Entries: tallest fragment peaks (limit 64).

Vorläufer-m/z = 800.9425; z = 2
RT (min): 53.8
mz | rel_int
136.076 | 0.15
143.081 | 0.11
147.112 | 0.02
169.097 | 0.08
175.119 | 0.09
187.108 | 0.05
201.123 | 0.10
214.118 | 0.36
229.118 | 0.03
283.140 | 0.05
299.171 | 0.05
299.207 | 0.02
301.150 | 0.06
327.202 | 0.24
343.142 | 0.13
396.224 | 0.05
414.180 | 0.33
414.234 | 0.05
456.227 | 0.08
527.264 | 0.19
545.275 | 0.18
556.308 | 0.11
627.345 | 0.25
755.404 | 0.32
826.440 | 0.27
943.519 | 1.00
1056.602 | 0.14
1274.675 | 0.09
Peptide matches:
1) AAALSMIPTKTGAAQAV (confidence 90%)
Modifications: none
Error: +3.1 ppm
Explained intensity: 66%
Bonds covered: 7 of 16
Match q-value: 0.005
Residues whose order the peaks leave open: T9-V17
Assignments:
y10: 943.519
y11: 1056.602
y13: 1274.675
b2: 143.081
b3: 214.118
b4: 327.202
b5: 414.234
b6: 545.275
b8: 755.404
y3-H2O: 299.171
b5-H2O: 396.224
b6-H2O: 527.264
a4: 299.207
int. LS: 201.123
int. TGAA: 301.150
int. PTKTGA: 556.308

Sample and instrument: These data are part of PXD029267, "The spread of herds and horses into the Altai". Digestion enzyme: trypsin. Instrument used: Q Exactive HF.